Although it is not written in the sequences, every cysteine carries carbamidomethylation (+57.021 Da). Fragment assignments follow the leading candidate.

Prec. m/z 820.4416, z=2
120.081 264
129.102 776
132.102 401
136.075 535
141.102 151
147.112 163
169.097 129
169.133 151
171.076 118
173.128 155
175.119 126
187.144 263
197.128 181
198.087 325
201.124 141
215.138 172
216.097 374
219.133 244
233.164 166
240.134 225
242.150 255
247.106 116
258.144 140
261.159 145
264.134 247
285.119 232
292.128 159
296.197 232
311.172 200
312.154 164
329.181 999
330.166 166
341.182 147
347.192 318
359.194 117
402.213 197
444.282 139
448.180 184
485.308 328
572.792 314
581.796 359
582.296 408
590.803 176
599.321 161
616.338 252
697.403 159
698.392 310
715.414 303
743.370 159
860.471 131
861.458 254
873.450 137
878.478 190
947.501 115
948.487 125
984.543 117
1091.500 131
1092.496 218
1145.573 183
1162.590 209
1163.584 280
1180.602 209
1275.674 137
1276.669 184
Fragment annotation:
132.102 y1 +L
219.133 y2 +S
347.192 y3 +Q
292.128 b2 +QY
616.338 b5 +KPV
715.414 b6 +V
878.478 b7 +Y
1180.602 b10 +SNT
590.803 b10(2+)
201.124 y2-18
329.181 y3-18
330.166 y3-17
402.213 b3-18
599.321 b5-17
697.403 b6-18
698.392 b6-17
860.471 b7-18
861.458 b7-17
947.501 b8-18
948.487 b8-17
1162.590 b10-18
1163.584 b10-17
581.796 b10-18(2+)
582.296 b10-17(2+)
1275.674 b11-18
1276.669 b11-17
264.134 a2
169.133 int PV-28
187.144 int TI-28
197.128 int PV
198.087 int NT-18
215.138 int TI
216.097 int NT
242.150 int IQ
296.197 int PVV
136.075 immonium Y
Best hit: QYKPVVYSNTIQSL [high, 99%]
Molecular formula: C75H118N18O23
Theoretical neutral mass: 1638.8617 Da
Precursor mass error: +4.2 ppm
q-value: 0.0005
Protein match: Guanine nucleotide-binding protein G(o) subunit alpha (Gnao1, P18872)
Protein positions: 68-81
Organism: Mus musculus
Precursor neutral mass: 1638.869 Da
Peptide ends: one end was not made by the enzyme
Residues whose order the peaks leave open: Q1-Y2, K3-V5, S8-T10

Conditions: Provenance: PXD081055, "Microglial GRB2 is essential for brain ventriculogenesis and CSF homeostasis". Sample from Mus musculus. Sample conditions: material: whole brain; genotype: wild type (Grb2 fl/fl control). Protease for the digest: trypsin. Mass spectrometer: Q Exactive Plus. Fragmentation method: HCD.